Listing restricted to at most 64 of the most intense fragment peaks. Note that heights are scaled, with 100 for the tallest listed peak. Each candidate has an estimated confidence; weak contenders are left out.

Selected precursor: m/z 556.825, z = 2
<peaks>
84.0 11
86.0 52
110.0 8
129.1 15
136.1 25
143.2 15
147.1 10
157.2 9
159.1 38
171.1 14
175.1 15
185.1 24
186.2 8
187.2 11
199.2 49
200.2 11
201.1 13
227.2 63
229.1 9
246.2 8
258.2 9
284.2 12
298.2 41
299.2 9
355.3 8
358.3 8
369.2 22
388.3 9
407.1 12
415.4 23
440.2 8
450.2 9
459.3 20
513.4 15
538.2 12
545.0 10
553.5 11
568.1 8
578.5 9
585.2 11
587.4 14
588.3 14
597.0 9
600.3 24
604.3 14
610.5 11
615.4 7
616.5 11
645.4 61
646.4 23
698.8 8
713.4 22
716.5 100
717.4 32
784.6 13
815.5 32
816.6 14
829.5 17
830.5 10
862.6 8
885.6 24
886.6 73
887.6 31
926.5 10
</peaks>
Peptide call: LLAVAGEAAAAR
ID confidence: firm
Mods: none
Molecular formula: C48H85N15O15
Matched intensity: 47%
Cleavages seen: 9 of 11
From protein: GAF domain-containing protein (TGME49_236510, S8G4T1)
Protein positions: 484-495
Observed mass: 1111.635 Da
Stretches of unproven order: none
Peak identities:
y1 175.1
y2 246.2
y4 388.3
y5 459.3
y6 588.3
y7 645.4
y8 716.5
y9 815.5
y10 886.6
b2 227.2
b3 298.2
y1-H2O 157.2
a2 199.2
y7 M+1 646.4
y8 M+1 717.4
y9 M+1 816.6
y10 M+1 887.6

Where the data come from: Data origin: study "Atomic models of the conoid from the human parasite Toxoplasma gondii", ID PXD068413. Source species: Toxoplasma gondii. The protease used was trypsin. Note that the instrument was Orbitrap Eclipse. Expect fragment mass errors of up to 0.5 m/z.